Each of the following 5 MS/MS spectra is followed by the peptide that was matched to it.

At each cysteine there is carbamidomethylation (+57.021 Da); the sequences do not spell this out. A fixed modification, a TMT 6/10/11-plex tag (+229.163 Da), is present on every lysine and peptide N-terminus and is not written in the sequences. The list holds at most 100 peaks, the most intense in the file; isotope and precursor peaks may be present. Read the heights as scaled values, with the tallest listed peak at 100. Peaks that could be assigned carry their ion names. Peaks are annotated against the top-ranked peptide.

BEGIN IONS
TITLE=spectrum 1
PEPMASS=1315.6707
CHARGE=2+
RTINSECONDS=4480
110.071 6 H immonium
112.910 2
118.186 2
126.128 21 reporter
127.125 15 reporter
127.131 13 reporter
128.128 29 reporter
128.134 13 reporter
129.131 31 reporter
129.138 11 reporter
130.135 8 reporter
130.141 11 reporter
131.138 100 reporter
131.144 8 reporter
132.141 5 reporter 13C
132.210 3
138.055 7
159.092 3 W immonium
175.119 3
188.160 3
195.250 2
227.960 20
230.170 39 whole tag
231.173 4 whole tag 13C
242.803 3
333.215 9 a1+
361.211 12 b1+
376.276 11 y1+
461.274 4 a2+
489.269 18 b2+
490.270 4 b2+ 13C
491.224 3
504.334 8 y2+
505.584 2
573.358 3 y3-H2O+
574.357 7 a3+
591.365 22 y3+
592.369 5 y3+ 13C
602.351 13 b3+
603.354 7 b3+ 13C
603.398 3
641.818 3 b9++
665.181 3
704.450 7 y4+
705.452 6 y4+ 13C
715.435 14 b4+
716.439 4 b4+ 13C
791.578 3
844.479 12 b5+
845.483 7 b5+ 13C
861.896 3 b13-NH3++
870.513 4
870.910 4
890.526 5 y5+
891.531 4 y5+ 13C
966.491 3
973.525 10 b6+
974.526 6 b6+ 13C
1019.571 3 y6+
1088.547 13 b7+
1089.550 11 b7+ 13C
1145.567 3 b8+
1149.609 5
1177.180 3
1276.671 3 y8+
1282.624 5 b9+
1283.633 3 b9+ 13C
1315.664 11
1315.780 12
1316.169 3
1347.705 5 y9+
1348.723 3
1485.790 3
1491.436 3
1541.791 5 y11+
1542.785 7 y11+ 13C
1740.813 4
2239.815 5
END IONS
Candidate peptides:
1. MQLLEEN[Deamidated]GHAQEEWISQK via the M+1 peak | high, 90%
Calculated monoisotopic mass: 2628.3259 Da
Intensity explained: 82%
Neutral mass: 2629.327 Da (M+1 peak)

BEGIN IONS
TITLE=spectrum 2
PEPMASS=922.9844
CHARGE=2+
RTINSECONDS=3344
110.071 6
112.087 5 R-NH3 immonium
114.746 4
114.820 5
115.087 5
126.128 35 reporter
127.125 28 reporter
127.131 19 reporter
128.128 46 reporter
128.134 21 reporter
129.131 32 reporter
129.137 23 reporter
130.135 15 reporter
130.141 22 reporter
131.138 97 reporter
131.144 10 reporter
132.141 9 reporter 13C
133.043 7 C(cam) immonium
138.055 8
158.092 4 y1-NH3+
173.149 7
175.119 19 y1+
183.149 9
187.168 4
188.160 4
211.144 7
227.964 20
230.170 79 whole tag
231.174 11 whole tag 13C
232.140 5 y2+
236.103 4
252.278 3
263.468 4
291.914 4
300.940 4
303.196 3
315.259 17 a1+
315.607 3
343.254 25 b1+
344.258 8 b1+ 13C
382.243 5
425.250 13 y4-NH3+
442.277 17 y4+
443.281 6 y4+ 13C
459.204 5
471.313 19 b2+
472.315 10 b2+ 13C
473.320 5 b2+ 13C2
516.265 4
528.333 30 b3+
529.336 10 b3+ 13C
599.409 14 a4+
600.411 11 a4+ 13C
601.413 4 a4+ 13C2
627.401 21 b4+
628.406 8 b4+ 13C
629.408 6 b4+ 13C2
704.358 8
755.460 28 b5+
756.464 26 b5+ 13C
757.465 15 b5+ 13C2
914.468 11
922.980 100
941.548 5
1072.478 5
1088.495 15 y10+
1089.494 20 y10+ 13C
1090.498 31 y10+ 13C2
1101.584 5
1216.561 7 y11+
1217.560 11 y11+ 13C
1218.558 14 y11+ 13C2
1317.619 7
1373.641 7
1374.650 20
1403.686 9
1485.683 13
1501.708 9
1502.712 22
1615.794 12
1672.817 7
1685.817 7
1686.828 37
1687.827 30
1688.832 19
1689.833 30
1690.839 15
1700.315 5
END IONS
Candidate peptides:
1. LQGVQPSCAACPLGR via the M+2 peak | very high, 99%
Calculated monoisotopic mass: 1841.9443 Da
Intensity explained: 64%
From protein: Uninflatable, isoform C (uif, E1JHA6)
Position in protein: 3280-3294
Neutral mass: 1843.954 Da (M+2 peak)

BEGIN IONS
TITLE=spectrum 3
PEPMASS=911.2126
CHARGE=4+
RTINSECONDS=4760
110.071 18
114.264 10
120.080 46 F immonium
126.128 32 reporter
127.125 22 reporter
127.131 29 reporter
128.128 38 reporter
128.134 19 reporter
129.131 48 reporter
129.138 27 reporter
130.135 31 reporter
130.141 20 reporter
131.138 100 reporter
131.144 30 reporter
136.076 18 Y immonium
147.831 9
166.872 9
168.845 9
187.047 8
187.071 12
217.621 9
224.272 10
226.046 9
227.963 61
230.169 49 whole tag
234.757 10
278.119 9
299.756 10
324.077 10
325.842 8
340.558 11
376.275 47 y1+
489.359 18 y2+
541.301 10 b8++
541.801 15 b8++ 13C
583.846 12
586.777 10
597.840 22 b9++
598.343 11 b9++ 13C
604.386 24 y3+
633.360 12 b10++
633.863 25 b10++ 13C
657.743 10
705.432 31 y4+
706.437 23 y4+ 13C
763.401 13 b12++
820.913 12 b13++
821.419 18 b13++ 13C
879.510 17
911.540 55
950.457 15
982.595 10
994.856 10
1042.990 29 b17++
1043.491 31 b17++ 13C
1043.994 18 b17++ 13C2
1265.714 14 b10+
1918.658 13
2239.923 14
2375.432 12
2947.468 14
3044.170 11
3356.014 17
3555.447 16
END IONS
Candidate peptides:
1. RPNVPSSNLAMEDEEGEVFNNTYLTDLK via the M+1 peak | high, 85%
2. another sequence or form | very low, 15%
Calculated monoisotopic mass: 3639.8132 Da
Intensity explained: 66%
From protein: Mushroom body defect, isoform H (mud, Q8IR55)
Position in protein: 1990-2017
Neutral mass: 3640.821 Da (M+1 peak)

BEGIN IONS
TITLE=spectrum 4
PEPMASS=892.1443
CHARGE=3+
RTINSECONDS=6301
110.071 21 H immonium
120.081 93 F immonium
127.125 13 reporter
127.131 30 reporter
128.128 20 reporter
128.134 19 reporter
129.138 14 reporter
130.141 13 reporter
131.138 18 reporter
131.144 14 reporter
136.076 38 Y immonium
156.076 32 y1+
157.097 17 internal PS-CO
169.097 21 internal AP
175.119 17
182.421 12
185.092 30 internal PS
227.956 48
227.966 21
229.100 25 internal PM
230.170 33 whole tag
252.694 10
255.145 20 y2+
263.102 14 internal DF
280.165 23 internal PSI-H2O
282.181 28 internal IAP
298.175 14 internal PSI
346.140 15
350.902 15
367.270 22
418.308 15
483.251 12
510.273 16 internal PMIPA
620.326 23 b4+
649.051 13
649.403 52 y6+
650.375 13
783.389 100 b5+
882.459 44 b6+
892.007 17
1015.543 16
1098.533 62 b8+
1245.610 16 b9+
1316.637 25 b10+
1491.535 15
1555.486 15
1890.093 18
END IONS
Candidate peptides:
1. TMTGYVTDFAPSIAPMIPALIVH | high, 90%
Calculated monoisotopic mass: 2673.4113 Da
Mass error: -0.1 ppm
Intensity explained: 75%
From protein: Rac GTPase-activating protein 1 (tum, Q9N9Z9)
Position in protein: 378-400
Neutral mass: 2673.411 Da

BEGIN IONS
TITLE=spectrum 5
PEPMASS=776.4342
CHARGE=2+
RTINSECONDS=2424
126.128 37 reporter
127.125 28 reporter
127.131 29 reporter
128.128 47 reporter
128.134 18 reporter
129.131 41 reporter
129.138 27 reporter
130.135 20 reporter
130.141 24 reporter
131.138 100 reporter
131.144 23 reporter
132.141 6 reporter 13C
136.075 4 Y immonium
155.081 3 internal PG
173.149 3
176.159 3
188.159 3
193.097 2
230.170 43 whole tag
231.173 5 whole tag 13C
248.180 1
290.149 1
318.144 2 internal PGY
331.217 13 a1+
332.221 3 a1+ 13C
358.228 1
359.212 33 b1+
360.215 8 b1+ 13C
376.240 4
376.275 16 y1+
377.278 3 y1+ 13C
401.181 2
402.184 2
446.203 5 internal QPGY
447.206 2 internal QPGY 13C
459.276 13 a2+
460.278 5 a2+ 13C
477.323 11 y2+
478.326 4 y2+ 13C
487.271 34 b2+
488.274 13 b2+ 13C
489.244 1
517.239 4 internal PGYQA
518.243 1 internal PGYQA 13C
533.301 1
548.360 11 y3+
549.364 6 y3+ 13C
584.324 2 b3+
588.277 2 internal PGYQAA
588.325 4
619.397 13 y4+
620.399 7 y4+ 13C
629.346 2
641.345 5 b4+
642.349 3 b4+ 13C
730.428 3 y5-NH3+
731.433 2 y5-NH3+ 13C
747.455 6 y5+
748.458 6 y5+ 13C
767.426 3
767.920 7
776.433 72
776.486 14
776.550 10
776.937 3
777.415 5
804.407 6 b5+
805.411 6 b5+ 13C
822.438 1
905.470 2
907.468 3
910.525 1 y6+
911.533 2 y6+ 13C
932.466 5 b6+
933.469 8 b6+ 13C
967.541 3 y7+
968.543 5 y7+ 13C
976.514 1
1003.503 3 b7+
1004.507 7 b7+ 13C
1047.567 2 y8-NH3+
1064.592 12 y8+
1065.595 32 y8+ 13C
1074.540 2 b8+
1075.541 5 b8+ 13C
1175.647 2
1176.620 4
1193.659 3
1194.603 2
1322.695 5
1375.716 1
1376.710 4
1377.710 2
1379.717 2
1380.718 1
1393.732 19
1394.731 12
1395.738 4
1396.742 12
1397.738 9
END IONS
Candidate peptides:
1. EQPGYQAATK via the M+1 peak | very high, 99%
Calculated monoisotopic mass: 1549.8506 Da
Intensity explained: 77%
From protein: RE25260p (CG2396, Q8SXT6)
Position in protein: 364-373
Neutral mass: 1550.854 Da (M+1 peak)

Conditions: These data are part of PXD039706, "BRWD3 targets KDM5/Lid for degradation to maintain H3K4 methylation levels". Sample: Drosophila melanogaster. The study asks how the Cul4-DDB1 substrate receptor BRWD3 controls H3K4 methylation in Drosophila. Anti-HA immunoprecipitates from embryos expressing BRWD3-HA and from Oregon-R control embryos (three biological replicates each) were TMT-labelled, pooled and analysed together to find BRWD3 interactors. Recorded for this sample: material: embryos; time: 18-24 h after egg laying; extract: anti-HA immunoprecipitation; mixed conditions: BRWD3-HA IP and Oregon-R control IP, 3 replicates each. Protein digestion was performed with trypsin. MS2 spectra: HCD, acquired on Orbitrap Fusion.